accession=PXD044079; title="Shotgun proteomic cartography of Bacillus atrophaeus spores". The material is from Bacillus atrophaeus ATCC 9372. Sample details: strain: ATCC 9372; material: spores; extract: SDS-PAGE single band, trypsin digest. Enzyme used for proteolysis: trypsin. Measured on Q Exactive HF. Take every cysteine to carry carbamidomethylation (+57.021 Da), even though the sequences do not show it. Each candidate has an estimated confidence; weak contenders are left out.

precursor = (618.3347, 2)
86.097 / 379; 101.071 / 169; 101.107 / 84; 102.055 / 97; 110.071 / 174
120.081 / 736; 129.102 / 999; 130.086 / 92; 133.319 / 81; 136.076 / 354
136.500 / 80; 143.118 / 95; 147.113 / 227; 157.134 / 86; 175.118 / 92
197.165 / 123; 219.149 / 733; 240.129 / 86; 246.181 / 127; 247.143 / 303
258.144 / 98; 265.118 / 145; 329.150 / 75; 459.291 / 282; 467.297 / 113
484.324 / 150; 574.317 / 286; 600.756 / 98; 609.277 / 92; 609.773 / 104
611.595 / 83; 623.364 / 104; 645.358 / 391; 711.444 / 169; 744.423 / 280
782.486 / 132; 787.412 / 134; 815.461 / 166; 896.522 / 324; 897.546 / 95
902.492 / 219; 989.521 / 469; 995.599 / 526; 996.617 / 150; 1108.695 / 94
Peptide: VFSSAVAN[Deamidated]GGVVK (0.99)
Mods: deamidation on N8 | Molecular formula: C55H90N14O18 | Precursor mass error: -0.7 ppm | Share of listed intensity explained: 55% | Cleavages seen: 9 of 12 | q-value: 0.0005 | Protein: Aspartate--tRNA(Asp/Asn) ligase (aspS, A0ABM5LZS3) | Position in protein: 313-325 | Protein's organism: Bacillus atrophaeus | Stretches of unproven order: V1-F2, G9-V11
Interpreted peaks:
ion	m/z
y1	147.113
y2	246.181
y5	459.291
y6	574.317
y7	645.358
y8	744.423
y9	815.461
y10	902.492
y11	989.521
b2	247.143
y1-H2O	129.102
y1-NH3	130.086
a2	219.149
int(SAV)	258.144
K immonium	101.107
F immonium	120.081